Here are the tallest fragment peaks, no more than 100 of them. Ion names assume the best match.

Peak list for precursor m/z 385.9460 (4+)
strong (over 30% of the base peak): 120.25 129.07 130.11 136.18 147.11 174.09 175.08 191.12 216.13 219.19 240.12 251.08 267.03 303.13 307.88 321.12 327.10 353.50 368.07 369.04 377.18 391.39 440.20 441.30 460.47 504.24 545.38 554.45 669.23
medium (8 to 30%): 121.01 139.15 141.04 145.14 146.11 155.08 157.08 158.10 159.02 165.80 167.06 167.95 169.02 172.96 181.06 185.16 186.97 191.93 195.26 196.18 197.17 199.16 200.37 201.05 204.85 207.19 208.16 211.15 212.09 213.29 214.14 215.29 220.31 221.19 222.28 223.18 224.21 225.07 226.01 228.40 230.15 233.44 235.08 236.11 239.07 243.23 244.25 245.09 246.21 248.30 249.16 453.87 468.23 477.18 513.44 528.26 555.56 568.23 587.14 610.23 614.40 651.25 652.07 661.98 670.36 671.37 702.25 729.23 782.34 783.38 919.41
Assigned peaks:
y1	175.08
y2	303.13
y3	440.20
y4	568.23
y5	669.23
y6	782.34
y7	919.41
y7++	460.47
y9++	554.45
y11++	661.98
b2	219.19
y1-H2O	157.08
b2-H2O	201.05
a2	191.12
Imm-F	120.25
y5 13C	670.36
y6 13C	783.38
Assignment: AFSQSTHLTQHQR (55%) or AFSQTSHLTQHQR (35%)
Different peptides fit this precursor.
Neutral mass: 1539.755 Da

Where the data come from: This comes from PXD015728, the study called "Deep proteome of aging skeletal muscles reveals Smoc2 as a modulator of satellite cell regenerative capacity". Biological source: Homo sapiens. Digested with trypsin. The measurements were made on Orbitrap Fusion Lumos. Expect fragment mass errors of up to 0.5 m/z.